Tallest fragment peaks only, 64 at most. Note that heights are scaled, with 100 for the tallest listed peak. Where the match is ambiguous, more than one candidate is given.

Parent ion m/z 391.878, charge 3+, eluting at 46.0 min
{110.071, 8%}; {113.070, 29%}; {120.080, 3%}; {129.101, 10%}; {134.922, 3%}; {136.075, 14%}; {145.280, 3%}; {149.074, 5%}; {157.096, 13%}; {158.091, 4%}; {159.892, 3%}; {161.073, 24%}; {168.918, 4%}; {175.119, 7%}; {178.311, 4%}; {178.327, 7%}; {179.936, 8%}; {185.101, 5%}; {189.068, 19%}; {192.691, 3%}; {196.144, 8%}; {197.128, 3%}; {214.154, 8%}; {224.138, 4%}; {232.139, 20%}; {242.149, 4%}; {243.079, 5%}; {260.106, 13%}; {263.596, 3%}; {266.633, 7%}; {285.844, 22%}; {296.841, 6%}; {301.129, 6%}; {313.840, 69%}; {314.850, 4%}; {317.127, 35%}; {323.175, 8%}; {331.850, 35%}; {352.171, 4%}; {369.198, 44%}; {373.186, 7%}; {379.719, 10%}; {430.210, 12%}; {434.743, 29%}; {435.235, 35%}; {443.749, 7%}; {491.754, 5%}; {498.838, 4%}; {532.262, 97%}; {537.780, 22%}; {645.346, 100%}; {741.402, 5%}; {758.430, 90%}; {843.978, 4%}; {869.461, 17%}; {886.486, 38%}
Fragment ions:
175.119 y1
232.139 y2
369.198 y3
185.101 y3^2
532.262 y4
266.633 y4^2
645.346 y5
323.175 y5^2
758.430 y6
379.719 y6^2
886.486 y7
443.749 y7^2
537.780 y9^2
157.096 b2
158.091 y1-NH3
352.171 y3-NH3
741.402 y6-NH3
869.461 y7-NH3
435.235 y7-NH3^2
129.101 a2
161.073 internal GM-CO
189.068 internal GM
214.154 internal QL-CO
242.149 internal QL
260.106 internal MQ
301.129 internal YH
317.127 internal GMQ
430.210 internal GMQL
110.071 imm. H
136.075 imm. Y
Candidate: VGMQLLYHGR
How sure: near certain, 99%
Modifications: none
Elemental formula: C52H84N16O13S
Calculated mass: 1172.6124 Da
Matched intensity: 71%
Order taken from the database: none

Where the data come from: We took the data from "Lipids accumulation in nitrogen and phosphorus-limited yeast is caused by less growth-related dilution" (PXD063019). Species in the dataset: Yarrowia lipolytica and Rhodotorula toruloides. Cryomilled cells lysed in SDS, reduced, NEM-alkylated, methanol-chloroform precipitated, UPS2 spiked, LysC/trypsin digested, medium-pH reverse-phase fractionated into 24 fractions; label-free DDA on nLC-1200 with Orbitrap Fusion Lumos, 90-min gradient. Recorded for this sample: strain: IFO0880; material: cells; method: label-free data-dependent acquisition, Orbitrap Fusion Lumos. Protease used: trypsin. The data were collected using HCD fragmentation.